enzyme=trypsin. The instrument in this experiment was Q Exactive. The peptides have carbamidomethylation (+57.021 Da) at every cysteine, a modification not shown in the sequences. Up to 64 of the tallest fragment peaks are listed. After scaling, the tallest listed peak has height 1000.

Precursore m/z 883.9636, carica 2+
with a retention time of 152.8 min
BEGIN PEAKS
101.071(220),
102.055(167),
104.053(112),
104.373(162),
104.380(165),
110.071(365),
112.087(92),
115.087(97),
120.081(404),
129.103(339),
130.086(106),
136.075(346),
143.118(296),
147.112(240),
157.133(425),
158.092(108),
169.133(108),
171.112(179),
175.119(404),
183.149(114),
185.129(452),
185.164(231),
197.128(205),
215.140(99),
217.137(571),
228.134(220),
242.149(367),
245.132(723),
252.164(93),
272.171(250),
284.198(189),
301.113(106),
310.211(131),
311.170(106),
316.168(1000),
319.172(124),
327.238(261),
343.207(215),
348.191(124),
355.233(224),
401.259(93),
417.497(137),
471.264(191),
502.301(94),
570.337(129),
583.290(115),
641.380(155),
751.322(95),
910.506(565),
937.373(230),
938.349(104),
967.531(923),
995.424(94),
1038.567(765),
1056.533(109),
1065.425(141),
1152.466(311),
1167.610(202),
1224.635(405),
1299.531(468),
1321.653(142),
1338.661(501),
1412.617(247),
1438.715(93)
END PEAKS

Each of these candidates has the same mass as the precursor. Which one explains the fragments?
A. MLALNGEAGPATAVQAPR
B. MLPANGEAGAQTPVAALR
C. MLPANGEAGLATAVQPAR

Answer: A
Matches among the b and y ions: 14 for A, 2 for B and 6 for C.

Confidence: 99%
Labelled peaks: 101.071 Q immonium, 102.055 E immonium, 104.053 M immonium, 112.087 R-NH3 immonium, 143.118 AV-CO internal, 157.133 LA-CO internal, 158.092 y1-NH3, 171.112 AV internal, 175.119 y1, 185.129 LA internal, 217.137 a2, 228.134 LN internal, 245.132 b2, 272.171 y2, 301.113 NGE internal, 316.168 b3, 343.207 y3, 471.264 y4, 570.337 y5, 583.290 b6-NH3, 641.380 y6, 910.506 y9, 967.531 y10, 1038.567 y11, 1167.610 y12, 1224.635 y13, 1321.653 y14-NH3, 1338.661 y14